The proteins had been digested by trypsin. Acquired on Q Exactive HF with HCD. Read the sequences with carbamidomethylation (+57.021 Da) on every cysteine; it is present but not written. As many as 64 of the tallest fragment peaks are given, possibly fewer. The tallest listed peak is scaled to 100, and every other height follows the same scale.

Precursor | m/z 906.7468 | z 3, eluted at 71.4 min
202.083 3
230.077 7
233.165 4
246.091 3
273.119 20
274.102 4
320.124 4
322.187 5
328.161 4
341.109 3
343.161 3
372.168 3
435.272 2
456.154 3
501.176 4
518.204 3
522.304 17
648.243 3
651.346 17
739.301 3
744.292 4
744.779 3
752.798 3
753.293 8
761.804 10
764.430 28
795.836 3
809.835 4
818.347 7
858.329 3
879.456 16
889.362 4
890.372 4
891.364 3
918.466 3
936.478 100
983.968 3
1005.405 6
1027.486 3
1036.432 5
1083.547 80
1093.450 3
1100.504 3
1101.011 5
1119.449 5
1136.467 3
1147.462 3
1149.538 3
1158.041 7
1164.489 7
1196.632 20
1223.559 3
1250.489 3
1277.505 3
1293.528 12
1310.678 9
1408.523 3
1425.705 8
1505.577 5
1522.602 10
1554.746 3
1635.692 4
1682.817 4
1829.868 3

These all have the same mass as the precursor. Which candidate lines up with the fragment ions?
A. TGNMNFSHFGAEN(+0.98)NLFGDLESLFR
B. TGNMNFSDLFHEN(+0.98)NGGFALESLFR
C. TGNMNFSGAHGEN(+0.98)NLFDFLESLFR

A, TGNMNFSHFGAEN(+0.98)NLFGDLESLFR. Counting the matched b and y ions gives 30 for A, 12 for B and 12 for C.

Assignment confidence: strong
Other contenders: TGNMNFSHFGAENN(+0.98)LFGDLESLFR - very weak
Peak assignments, assuming the first: y8 at 936.478, y9 at 1083.547, y6 at 764.430, b3 at 273.119, y10 at 1196.632, y5 at 651.346, y4 at 522.304, y7 at 879.456, b12 at 1293.528, b14 at 1522.602, b14++ at 761.804, y11 at 1310.678, b14-NH3++ at 753.293, y12 at 1425.705, b11 at 1164.489, int(N(+0.98)N) at 230.077, b15++ at 818.347, y20++ at 1158.041, y2 at 322.187, b9 at 1036.432, b14-NH3 at 1505.577, y19++ at 1101.011, b8 isotope at 890.372, y15 at 1682.817, b15-NH3++ at 809.835, int(FGD) at 320.124, b8 at 889.362, b15 at 1635.692, b5-NH3 at 501.176, b14-H2O++ at 752.798, int(N(+0.98)NL) at 343.161, y18++ at 1027.486, y17++ at 983.968, y13 at 1554.746, b11-NH3 at 1147.462, y21++ at 1223.559, y16 at 1829.868, b5 at 518.204, b10 at 1093.450, int(NM) at 246.091, int(N(+0.98)N-CO) at 202.083, int(FSH) at 372.168, y8-H2O at 918.466, b6-NH3 at 648.243, y3 at 435.272